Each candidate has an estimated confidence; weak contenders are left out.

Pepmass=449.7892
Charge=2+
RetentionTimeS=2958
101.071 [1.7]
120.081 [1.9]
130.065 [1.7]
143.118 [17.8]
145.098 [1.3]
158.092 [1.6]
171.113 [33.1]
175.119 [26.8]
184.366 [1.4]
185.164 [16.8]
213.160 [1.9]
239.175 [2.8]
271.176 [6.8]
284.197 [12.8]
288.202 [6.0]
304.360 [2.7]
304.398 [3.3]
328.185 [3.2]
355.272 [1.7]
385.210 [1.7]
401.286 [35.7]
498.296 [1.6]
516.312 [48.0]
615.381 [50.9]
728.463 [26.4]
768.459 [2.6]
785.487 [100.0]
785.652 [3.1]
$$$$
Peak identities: 175.12 y1 +R, 288.20 y2 +L, 401.29 y3 +L, 516.31 y4 +D, 615.38 y5 +V, 728.46 y6 +L, 785.49 y7 +G, 171.11 b2 +IG, 284.20 b3 +L, 498.30 b5 +VD, 158.09 y1-NH3, 271.18 y2-NH3, 768.46 y7-NH3, 143.12 a2, 185.16 int. LV-CO, 213.16 int. LV, 328.19 int. LVD, 385.21 int. GLVD
Proposed peptide: IGLVDLLR
Confidence in the match: 99%
Modified residues: none
Matched intensity: 95%
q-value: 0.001
Neutral mass: 897.564 Da
Residues whose order the peaks leave open: none

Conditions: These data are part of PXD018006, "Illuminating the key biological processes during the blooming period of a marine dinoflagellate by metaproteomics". Species sampled: Prorocentrum donghaiense. Digestion of the proteins employed trypsin. Instrument: Q Exactive HF; fragmentation: HCD.